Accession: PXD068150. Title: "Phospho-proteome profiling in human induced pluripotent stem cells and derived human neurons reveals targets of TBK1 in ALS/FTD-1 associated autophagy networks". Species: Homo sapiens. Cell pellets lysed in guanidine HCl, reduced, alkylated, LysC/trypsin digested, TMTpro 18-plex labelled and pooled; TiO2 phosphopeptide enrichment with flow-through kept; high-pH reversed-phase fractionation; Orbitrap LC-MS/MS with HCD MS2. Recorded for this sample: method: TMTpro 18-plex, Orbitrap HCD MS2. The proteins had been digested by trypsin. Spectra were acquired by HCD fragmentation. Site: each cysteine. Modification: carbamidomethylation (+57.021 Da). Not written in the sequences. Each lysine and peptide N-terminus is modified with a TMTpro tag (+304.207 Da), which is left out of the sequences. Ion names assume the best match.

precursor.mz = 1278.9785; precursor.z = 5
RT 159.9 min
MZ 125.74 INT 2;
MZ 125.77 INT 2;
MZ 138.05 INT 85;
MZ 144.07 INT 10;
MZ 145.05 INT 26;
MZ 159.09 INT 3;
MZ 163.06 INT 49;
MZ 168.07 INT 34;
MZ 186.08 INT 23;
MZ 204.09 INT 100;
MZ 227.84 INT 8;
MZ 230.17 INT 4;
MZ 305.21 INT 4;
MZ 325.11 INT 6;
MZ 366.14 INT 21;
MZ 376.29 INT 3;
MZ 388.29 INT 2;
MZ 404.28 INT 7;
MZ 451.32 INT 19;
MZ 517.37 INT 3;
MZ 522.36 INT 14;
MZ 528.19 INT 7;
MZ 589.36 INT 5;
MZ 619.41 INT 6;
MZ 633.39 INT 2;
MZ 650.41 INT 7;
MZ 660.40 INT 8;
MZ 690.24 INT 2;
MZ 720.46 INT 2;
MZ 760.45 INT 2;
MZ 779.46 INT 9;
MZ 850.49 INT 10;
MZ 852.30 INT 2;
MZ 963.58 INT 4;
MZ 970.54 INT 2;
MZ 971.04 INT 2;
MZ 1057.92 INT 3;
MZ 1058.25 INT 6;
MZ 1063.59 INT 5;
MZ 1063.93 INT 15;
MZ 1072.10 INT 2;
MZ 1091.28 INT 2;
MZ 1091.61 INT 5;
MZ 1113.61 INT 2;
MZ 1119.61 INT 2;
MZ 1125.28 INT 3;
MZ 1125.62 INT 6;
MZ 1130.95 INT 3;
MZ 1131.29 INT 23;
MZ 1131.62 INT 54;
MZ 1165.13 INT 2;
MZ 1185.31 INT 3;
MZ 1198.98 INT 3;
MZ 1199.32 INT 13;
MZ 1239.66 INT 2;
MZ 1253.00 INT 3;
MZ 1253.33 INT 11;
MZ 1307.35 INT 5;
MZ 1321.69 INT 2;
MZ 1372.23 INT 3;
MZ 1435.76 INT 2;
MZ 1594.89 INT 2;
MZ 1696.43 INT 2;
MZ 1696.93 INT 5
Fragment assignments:
* 138.05 = ox HexNAc fragment
* 144.07 = ox HexNAc fragment
* 159.09 = immonium W
* 168.07 = ox HexNAc-2H2O
* 186.08 = ox HexNAc-H2O
* 204.09 = ox HexNAc
* 305.21 = whole tag
* 366.14 = ox HexHexNAc
* 376.29 = a1
* 404.28 = b1
* 451.32 = y1
* 517.37 = b2
* 522.36 = y2
* 528.19 = ox Hex2HexNAc
* 633.39 = y3-NH3
* 650.41 = y3
* 760.45 = b4
* 779.46 = y4
* 850.49 = y5
* 963.58 = y6
* 1063.59 = Y1^3
* 1063.93 = Y1^3 iso1
* 1131.29 = Y2^3
* 1131.62 = Y2^3 iso1
* 1185.31 = Y3^3
* 1594.89 = Y1^2
* 1696.43 = Y2^2
* 1696.93 = Y2^2 iso1
Possible identities:
1. VINETWAWKNATLAEQAK, glycosylated (about 3405 Da of glycan, composition uncertain) [very likely]
Measured neutral mass: 6389.856 Da